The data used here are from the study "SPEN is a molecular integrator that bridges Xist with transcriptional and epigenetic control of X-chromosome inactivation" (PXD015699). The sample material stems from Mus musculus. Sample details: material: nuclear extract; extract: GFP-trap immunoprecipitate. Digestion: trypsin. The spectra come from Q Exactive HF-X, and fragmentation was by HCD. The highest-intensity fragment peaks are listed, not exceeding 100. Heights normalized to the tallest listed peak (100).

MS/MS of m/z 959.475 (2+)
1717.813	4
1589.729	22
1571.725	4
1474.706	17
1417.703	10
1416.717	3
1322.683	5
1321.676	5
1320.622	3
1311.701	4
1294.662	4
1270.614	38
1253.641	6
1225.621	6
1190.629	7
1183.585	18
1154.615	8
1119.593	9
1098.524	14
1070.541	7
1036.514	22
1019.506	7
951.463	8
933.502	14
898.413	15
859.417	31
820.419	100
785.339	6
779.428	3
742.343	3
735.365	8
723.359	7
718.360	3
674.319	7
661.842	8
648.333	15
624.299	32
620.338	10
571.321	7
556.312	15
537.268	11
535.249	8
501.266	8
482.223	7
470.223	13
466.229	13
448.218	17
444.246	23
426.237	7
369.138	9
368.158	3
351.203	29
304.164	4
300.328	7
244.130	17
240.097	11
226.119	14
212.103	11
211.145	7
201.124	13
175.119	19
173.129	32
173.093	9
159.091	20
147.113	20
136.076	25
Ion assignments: 147.113 = y1 +K, 351.203 = y3 +GF, 466.229 = y4 +D, 537.268 = y5 +A, 624.299 = y6 +S, 723.359 = y7 +V, 820.419 = y8 +P, 933.502 = y9 +I, 1036.514 = y10 +C, 1183.585 = y11 +F, 1270.614 = y12 +S, 1474.706 = y14 +GF, 1589.729 = y15 +D, 1717.813 = y16 +K, 859.417 = y16 2+, 201.124 = b2 +SI, 444.246 = b4 +KD, 501.266 = b5 +G, 648.333 = b6 +F, 735.365 = b7 +S, 1098.524 = b10 +FCI, 1294.662 = b12 +PV, 448.218 = y4-H2O, 1571.725 = y15-H2O, 426.237 = b4-H2O, 718.360 = b14-NH3 2+, 173.129 = a2, 620.338 = a6, 1070.541 = a10, 211.145 = internal IP, 244.130 = internal KD, 470.223 = internal PVSAD
Ranking:
* SIKDGFSFCIPVSADGFK | 99%
PTMs: none
Chemical formula: C88H132N20O26S
Cleavages seen: 15 of 17
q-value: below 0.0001
Protein: E3 SUMO-protein ligase RanBP2 (Ranbp2, Q9ERU9)
Location: 1719-1736
Observed mass: 1916.935 Da
Order not shown by the fragments: S1-I2, G16-F17